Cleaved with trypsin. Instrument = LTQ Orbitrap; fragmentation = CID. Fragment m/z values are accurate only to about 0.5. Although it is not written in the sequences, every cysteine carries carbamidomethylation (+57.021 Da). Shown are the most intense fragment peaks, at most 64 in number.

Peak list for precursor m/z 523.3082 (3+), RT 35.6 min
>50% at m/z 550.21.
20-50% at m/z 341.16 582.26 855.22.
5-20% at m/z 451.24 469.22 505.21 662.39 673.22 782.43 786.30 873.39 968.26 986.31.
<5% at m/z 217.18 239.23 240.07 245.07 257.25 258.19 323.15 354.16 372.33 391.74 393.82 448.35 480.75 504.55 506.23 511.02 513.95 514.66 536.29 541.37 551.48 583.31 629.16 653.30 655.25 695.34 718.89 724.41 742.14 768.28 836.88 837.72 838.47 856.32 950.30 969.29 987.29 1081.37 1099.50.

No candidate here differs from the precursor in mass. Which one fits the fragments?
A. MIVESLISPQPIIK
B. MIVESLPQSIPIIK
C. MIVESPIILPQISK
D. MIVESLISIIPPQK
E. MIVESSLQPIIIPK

Option: D; peptide: MIVESLISIIPPQK. The b and y ions that match come to 11 for A, 7 for B, 4 for C, 16 for D and 6 for E.

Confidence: very high
Annotation: 245.07 is b(2), 391.74 is y(7)++, 451.24 is y(4)-H2O, 469.22 is y(4), 505.21 is y(9)++, 541.37 is b(10)-H2O++, 550.21 is b(10)++, 582.26 is y(5), 583.31 is y(5) iso1, 653.30 is y(12)-H2O++, 655.25 is b(6)-H2O, 662.39 is y(12)++, 673.22 is b(6), 695.34 is y(6), 768.28 is b(7)-H2O, 782.43 is y(7), 786.30 is b(7), 873.39 is b(8), 986.31 is b(9), 987.29 is b(9) iso1, 1099.50 is b(10)